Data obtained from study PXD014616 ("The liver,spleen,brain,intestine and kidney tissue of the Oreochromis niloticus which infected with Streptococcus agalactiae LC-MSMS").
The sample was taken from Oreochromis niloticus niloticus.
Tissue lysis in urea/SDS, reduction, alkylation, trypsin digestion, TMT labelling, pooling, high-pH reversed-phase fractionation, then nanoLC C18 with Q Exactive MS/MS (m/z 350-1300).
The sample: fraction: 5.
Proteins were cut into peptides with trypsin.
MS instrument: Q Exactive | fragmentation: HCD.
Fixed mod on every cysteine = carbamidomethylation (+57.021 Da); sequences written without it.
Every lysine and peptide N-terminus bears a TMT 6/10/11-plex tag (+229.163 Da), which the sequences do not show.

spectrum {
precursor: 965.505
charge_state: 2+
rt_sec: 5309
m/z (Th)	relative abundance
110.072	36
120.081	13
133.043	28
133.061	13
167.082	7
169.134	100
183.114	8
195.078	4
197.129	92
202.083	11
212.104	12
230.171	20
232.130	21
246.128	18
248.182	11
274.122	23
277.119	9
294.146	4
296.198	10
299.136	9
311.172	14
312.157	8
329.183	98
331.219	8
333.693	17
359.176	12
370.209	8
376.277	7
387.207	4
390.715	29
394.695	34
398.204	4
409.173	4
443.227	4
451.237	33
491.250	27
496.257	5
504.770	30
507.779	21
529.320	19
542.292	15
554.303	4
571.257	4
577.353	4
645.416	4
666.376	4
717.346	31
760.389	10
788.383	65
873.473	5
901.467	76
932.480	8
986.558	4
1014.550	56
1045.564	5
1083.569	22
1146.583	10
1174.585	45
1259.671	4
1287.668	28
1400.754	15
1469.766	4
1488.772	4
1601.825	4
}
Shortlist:
#1 TCPEALICIISNPVN (prob. 0.99)
Mods: only the fixed ones; Molecular formula: C80[13C]4H141N20[15N]O26S2; Calculated mass: 1928.9903 Da; Cleavages seen: 13 of 14; Source protein: Malate dehydrogenase (MDH2, I3KY60); Position in protein: 130-144; Observed mass: 1928.995 Da; Peptide ends: one end was not made by the enzyme; Residues whose order the peaks leave open: P3-E4
Peak labels: 133.043 (imm C(cam)), 133.061 (y1), 230.171 (intact tag), 232.130 (y2), 299.136 (int SNP), 311.172 (y3-H2O), 312.157 (y3-NH3), 329.183 (y3), 331.219 (b1), 387.207 (int LIC), 398.204 (int SNPV), 443.227 (y4), 491.250 (b2), 717.346 (b4), 760.389 (a5), 788.383 (b5), 873.473 (a6), 901.467 (b6), 986.558 (a7), 1014.550 (b7), 1146.583 (a8), 1174.585 (b8), 1259.671 (a9), 1287.668 (b9), 1400.754 (b10), 1469.766 (b11-H2O), 1601.825 (b12)